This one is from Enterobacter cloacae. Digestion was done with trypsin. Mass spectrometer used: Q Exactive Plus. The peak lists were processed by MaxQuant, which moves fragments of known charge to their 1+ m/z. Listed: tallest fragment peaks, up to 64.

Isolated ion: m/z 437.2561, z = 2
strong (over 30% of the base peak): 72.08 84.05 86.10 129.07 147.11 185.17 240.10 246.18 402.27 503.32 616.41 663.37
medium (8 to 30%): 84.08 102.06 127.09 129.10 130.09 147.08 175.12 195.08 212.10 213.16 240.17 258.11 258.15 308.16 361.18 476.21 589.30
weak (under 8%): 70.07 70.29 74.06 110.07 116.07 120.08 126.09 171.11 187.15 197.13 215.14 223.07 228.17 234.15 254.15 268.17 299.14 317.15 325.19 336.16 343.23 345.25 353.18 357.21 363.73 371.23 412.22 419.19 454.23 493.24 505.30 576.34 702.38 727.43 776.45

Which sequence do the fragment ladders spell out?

Precursor neutral mass is 872.498 Da (m/z 437.2561, charge state 2+).

y-ion series, C-terminus onward, starting at 19.018 (water plus a proton):
y1 147.11: +128.09 = K
y2 246.18: +99.07 = V
y3 345.25: +99.07 = V
y4 402.27: +57.02 = G
y5 503.32: +101.05 = T
y6 616.41: +113.09 = L/I
Last y -> MH+ (whole peptide): 257.09 = maybe C(+57.02) + P, or E + Q; order not shown

That gives [gap 257.09]LTGVVK; these steps do not settle the rest. I and L are not distinguished.

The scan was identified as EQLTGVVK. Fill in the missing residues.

Gap 257.09 -> EQ (257.101)
The peptide's calculated mass is 872.497 Da.

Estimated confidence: almost certain
Ions assigned:
- y1, 147.11
- y2, 246.18
- y3, 345.25
- y4, 402.27
- y5, 503.32
- y6, 616.41
- b2, 258.11
- y1-18, 129.10
- y1-17, 130.09
- y2-18, 228.17
- y7-17, 727.43
- y7-18^2, 363.73
- b2-18, 240.10
- b3-18, 353.18
- b4-18, 454.23
- a1, 102.06
- internal LT-28, 187.15
- internal LT-18, 197.13
- internal LT, 215.14
- internal TGV, 258.15
- internal TGVV, 357.21
- internal LTGV, 371.23
- imm V, 72.08
- imm T, 74.06
- imm E-18, 84.05
- imm K-17, 84.08
- imm L/I, 86.10